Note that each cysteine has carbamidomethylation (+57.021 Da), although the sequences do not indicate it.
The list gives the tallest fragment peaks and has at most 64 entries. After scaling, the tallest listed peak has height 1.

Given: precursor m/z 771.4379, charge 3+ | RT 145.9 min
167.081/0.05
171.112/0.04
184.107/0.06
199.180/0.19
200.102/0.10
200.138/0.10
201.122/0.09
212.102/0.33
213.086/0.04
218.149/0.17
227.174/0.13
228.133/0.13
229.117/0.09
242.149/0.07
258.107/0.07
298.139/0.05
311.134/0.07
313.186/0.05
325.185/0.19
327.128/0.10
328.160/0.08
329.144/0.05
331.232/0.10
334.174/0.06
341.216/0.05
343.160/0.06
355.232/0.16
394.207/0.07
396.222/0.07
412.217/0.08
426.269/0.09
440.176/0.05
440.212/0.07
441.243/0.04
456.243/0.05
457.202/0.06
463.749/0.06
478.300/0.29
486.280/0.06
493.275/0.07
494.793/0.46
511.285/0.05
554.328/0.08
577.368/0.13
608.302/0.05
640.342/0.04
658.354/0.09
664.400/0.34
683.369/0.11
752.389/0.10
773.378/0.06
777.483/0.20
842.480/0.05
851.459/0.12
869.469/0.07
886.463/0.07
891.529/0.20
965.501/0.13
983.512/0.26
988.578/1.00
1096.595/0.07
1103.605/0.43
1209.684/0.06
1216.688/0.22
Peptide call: LLQAQESVGGILDPNLSVFLAK
Confidence: 90%
Monoisotopic mass: 2311.2787 Da; Error: +5.7 ppm; Share of listed intensity explained: 90%; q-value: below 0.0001; Source protein: Desmoplakin b (LOC115591463, A0A671W225); Organism: Sparus aurata; Measured neutral mass: 2311.292 Da; Residues the ladder does not order: S7-V8, A21-K22
Ions assigned: 988.58 (y9) | 494.79 (y9^2) | 1103.61 (y10) | 664.40 (y6) | 212.10 (internal PN) | 478.30 (y4) | 983.51 (b10) | 1216.69 (y11) | 777.48 (y7) | 891.53 (y8) | 325.19 (internal PNL) | 199.18 (a2) | 218.15 (y2) | 355.23 (b3) | 227.17 (b2) | 577.37 (y5) | 228.13 (internal NL) | 965.50 (b10-H2O) | 851.46 (b8-H2O) | 683.37 (b6) | 200.14 (y2-H2O) | 331.23 (y3) | 327.13 (internal DPN) | 200.10 (internal QA) | 752.39 (b7-H2O) | 201.12 (y2-NH3) | 426.27 (b4) | 229.12 (internal LD) | 658.35 (internal PNLSVF) | 412.22 (internal PNLS) | 554.33 (b5) | 328.16 (internal QAQ) | 440.21 (internal LDPN) | 311.13 (internal AQE-H2O) | 869.47 (b8) | 242.15 (internal LQ) | 258.11 (internal QE) | 1096.60 (b11) | 486.28 (y9-NH3^2) | 457.20 (internal QAQE) | 334.17 (internal SVF) | 1209.68 (b12) | 184.11 (internal PN-CO) | 511.29 (internal PNLSV) | 313.19 (internal LQA) | 329.14 (internal AQE) | 341.22 (internal GGIL) | 213.09 (internal DP) | 441.24 (internal LQAQ) | 171.11 (internal GI)

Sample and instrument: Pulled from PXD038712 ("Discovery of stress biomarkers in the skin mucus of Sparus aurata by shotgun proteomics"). The sample derives from Sparus aurata. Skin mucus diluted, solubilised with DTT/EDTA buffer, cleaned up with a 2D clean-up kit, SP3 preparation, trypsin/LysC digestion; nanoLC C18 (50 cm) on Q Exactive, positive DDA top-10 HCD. Conditions of this sample: material: skin mucus; treatment: hypoxia. Cleavage enzyme: trypsin. MS used: Q Exactive.